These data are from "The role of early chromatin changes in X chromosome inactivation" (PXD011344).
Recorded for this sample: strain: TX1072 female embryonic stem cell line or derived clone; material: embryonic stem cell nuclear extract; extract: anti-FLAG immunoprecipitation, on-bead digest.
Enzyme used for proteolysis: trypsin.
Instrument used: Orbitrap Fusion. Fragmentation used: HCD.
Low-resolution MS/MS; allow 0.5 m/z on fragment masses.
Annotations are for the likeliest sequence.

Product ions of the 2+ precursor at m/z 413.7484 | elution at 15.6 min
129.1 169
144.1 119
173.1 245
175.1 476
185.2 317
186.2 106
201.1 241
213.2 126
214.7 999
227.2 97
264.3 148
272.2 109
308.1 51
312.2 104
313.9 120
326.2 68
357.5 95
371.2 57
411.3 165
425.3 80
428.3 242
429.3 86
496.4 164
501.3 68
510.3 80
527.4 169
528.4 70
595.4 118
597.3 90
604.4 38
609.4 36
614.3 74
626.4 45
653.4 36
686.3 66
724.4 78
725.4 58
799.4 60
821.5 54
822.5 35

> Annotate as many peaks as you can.
y1 (175.1); y2 (272.2); y3 (428.3); b3 (312.2); y3-NH3 (411.3); y5-NH3 (595.4); a4 (371.2); a5 (527.4); y3 isotope (429.3)

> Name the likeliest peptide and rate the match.
TLPSRPR, 95%